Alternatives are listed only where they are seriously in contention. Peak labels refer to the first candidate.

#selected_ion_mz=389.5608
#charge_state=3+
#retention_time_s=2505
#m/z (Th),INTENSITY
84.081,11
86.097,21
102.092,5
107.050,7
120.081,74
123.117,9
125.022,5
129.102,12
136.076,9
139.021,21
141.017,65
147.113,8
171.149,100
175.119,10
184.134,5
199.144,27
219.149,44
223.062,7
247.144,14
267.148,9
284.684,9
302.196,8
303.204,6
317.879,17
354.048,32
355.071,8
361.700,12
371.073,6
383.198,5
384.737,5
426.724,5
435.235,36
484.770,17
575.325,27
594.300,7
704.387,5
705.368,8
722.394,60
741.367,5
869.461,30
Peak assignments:
- immonium K-NH3, 84.081
- immonium F, 120.081
- y1-H2O, 129.102
- y1, 147.113
- a2, 171.149
- b2, 199.144
- internal VF-CO, 219.149
- internal VF, 247.144
- y6²⁺, 361.700
- y7-NH3²⁺, 426.724
- y7²⁺, 435.235
- y8²⁺, 484.770
- y5, 575.325
- y6-H2O, 704.387
- y6-NH3, 705.368
- y6, 722.394
- y7, 869.461
Rank 1: VVVFFTRNGK (99%)
PTMs: none; Formula: C55H87N15O13; Mass error: -0.2 ppm; Backbone bonds with an ion: 5 of 9; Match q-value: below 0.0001; From protein: SPRY domain containing 3 (Spryd3, E9Q9B3); Residues: 397-406; Species: Mus musculus; Order taken from the database: T6-G9

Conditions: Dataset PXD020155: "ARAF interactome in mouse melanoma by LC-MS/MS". Sample from Mus musculus. Sample details: strain: NRAS-mutated mouse melanoma cells; material: cultured melanoma cells; medium: HAM F-12 with 10% fetal bovine serum; extract: anti-ARAF immunoprecipitation, on-bead tryptic digest. Digestion protease: trypsin. The fragmentation method was HCD, and the measurements were made on Q Exactive HF-X.